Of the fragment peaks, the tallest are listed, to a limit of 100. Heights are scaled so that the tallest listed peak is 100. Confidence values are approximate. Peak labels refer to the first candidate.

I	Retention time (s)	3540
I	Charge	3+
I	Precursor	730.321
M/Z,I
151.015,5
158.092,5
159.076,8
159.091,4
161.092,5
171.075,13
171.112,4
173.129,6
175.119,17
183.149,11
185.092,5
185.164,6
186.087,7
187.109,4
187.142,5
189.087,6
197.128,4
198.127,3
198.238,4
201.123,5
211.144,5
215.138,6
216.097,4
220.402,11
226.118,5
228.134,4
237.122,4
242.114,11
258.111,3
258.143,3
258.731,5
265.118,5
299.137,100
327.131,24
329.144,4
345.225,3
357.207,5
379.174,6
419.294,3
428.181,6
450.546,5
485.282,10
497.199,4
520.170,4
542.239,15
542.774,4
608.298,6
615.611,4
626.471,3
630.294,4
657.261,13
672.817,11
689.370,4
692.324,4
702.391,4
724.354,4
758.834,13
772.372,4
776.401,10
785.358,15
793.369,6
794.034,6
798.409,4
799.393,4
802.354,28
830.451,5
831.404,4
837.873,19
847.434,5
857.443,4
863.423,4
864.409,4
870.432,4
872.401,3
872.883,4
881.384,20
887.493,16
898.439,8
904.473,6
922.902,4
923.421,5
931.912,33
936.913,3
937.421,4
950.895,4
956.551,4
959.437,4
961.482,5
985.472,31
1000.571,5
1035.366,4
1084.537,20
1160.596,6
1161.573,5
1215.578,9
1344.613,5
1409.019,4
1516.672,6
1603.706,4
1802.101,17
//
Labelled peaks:
175.12 → y1
379.17 → y3
542.24 → y4
657.26 → y5
785.36 → y6
898.44 → y7
985.47 → y8
1084.54 → y9
542.77 → y9++
1215.58 → y10
608.30 → y10++
1344.61 → y11
672.82 → y11++
1516.67 → y13
758.83 → y13++
1603.71 → y14
802.35 → y14++
837.87 → y15++
881.38 → y16++
931.91 → y17++
327.13 → b2
428.18 → b3
158.09 → y1-NH3
872.88 → y16-NH3++
922.90 → y17-H2O++
497.20 → b4-H2O
299.14 → a2
159.08 → internal-SA
161.09 → internal-TS-CO
171.08 → internal-TS-H2O
173.13 → internal-SL-CO
187.11 → internal-VS
189.09 → internal-TS
201.12 → internal-SL
216.10 → internal-ASG
237.12 → internal-YT-CO
265.12 → internal-YT
Best candidate: YYTSASGDEMVSLKDYCTR [very strong, 99%]
Calculated mass: 2187.9453 Da
Explained intensity: 60%
Taxon: Homo sapiens
Neutral mass: 2187.941 Da

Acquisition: Organism(s): Homo sapiens. Recorded for this sample: strain: HEK293; material: cell lysate; extract: GFP-Trap affinity pull-down. The proteins were cleaved with trypsin. Mass spectrometer Q Exactive HF-X, fragmentation HCD.